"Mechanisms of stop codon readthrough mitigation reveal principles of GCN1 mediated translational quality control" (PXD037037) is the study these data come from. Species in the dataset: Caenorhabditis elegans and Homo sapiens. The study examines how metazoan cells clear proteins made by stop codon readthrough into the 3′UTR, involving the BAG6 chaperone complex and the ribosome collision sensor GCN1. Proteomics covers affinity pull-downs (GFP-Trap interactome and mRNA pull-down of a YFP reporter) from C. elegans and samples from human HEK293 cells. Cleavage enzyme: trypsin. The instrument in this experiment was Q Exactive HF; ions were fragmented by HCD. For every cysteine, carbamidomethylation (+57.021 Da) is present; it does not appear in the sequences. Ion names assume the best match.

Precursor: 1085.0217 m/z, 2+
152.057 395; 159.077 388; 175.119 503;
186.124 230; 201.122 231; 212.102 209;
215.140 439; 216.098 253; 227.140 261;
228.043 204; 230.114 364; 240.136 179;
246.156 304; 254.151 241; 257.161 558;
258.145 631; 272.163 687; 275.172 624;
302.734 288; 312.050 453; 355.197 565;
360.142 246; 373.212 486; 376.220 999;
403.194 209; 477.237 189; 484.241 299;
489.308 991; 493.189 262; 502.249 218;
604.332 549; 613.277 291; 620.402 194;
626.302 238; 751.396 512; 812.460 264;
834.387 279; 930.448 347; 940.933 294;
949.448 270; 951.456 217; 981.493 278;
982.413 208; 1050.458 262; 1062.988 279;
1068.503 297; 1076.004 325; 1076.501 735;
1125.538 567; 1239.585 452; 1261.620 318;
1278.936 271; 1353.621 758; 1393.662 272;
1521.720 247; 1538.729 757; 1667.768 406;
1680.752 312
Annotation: {"159.077": "b2+", "186.124": "internal-GK", "212.102": "internal-TQ-H2O", "215.140": "internal-LT", "230.114": "internal-TQ", "254.151": "b3-H2O+", "257.161": "y2-H2O+", "258.145": "y2-NH3+", "272.163": "b3+", "275.172": "y2+", "355.197": "b4-H2O+", "360.142": "internal-TEE", "373.212": "b4+", "376.220": "y3+", "477.237": "internal-FDLT", "484.241": "b5-H2O+", "489.308": "y4+", "502.249": "b5+", "604.332": "y5+", "613.277": "b6-H2O+", "751.396": "y6+", "834.387": "y15++", "930.448": "b9+", "940.933": "y17-NH3++", "949.448": "y17++", "981.493": "y8+", "1068.503": "y9+", "1076.004": "parent-H2O++", "1076.501": "parent-NH3++", "1125.538": "y10+", "1239.585": "y11+", "1353.621": "y12+", "1521.720": "y14-NH3+", "1538.729": "y14+", "1667.768": "y15+", "1680.752": "b16+"}
Suggested sequence: SALTEEGKNNGSTEFDLTQK
Confidence: 0.99
PTMs: none
Formula: C90H145N25O37
Calculated monoisotopic mass: 2168.0233 Da
Explained intensity: 73%
Bond coverage: 15 of 19
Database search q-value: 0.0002
Protein match: Large ribosomal subunit protein uL3 (rpl-3, P50880)
Protein positions: 290-309
Neutral mass: 2168.029 Da